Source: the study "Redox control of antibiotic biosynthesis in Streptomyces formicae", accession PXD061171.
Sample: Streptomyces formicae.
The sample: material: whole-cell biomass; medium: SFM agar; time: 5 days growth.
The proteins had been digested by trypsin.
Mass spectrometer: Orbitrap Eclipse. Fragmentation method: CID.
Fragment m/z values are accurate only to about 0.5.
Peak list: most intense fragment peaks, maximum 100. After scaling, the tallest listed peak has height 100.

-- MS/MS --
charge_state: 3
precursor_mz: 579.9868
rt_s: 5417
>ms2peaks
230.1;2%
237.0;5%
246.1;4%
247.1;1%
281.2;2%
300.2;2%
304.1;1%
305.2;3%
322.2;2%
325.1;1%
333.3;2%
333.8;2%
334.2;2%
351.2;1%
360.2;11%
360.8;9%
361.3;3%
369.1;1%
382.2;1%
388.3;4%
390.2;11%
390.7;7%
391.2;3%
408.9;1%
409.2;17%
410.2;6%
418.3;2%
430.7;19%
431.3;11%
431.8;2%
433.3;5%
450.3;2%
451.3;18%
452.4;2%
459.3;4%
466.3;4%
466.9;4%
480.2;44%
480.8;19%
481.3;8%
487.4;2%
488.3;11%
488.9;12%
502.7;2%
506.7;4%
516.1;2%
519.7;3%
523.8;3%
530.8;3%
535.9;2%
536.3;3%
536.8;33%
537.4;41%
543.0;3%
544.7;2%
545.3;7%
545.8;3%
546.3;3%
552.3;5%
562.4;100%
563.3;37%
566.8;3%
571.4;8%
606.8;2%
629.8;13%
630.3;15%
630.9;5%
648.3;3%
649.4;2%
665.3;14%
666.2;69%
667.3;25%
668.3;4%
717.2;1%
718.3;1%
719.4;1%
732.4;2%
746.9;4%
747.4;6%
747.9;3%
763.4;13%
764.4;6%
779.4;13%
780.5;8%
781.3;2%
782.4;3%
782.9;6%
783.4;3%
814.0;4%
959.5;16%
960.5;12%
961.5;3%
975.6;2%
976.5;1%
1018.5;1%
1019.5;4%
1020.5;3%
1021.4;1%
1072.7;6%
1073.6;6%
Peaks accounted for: y2 (246.1); y3 (409.2); y4 (480.2); y5 (666.2); y6 (779.4); y6++ (390.2); y8++ (488.3); y9++ (545.8); b4 (763.4); b6 (959.5); b7 (1072.7); b7++ (536.8); b8++ (629.8); b9++ (665.3); b11++ (782.4); b5++ or y7-H2O++ (430.7); y3 13C (410.2); y5 13C (667.3); b4 13C (764.4); y6 13C (780.5); b6 13C (960.5)
First choice: [TMTpro]-LTEDPVLWAYAR, near certain
Modified residues: a TMTpro tag on the N-terminus; Formula: C75[13C]7H125N17[15N]2O22; Theoretical neutral mass: 1736.9422 Da; Mass error: -2.1 ppm; Explained intensity: 42%; Observed mass: 1736.939 Da